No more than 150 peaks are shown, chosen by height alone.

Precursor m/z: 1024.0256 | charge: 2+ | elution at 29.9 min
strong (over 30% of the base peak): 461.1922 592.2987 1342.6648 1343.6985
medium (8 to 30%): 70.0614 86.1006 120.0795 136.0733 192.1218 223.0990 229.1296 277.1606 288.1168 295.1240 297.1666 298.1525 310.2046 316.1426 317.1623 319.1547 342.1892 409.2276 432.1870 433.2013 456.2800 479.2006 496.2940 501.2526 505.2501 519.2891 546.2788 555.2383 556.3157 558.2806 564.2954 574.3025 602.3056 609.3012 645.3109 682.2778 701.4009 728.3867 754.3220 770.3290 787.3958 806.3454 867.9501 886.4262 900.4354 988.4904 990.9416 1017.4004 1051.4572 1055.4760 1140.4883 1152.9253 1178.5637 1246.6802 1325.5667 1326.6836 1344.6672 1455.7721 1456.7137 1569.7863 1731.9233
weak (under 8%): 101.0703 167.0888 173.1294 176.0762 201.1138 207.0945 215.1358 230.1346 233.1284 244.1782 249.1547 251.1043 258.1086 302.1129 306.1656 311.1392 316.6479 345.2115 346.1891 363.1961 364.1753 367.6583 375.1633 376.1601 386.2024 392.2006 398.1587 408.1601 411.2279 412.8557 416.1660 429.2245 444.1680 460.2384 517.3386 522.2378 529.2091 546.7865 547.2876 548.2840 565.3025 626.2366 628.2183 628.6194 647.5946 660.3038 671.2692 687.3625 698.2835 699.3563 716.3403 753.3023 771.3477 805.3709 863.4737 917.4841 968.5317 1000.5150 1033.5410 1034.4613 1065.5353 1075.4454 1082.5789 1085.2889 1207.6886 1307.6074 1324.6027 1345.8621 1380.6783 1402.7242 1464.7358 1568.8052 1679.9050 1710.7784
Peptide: DLSYLIPYNGNVAAVFYK, fairly high, 85%; else something else, very low, 15%
PTMs: none
Monoisotopic mass: 2046.0462 Da
Precursor mass error: -4.7 ppm
Share of listed intensity explained: 28%
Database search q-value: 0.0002
Organism: Apis mellifera
Peptide ends: one end was not made by the enzyme
Residues the ladder does not order: D1-S3, P7-Y8, G10-A14, V15-K18
Peak identities: F immonium (120.0795), Y immonium (136.0733), b3+ (316.1426), internal PYN (375.1633), internal PYNG (432.1870), b4-H2O+ (461.1922), b4+ (479.2006), y4+ (556.3157), a5+ (564.2954), a5+ iso1 (565.3025), b5-H2O+ (574.3025), b5+ (592.2987), b6-H2O+ (687.3625), y13++ (728.3867), y9+ (968.5317), y10-NH3+ (1065.5353), y10+ (1082.5789), y12+ (1342.6648), b13-H2O+ (1402.7242), y13+ (1455.7721), y14+ (1568.8052), y14+ iso1 (1569.7863), y15+ (1731.9233)

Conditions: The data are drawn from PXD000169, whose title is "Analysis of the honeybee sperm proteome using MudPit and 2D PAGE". The sample originates from Apis mellifera. Conditions of this sample: material: sperm; time: adult male, 2-3 weeks after emergence; method: MudPIT, strong cation exchange then C18, Agilent QTOF. The peptides result from digestion with trypsin.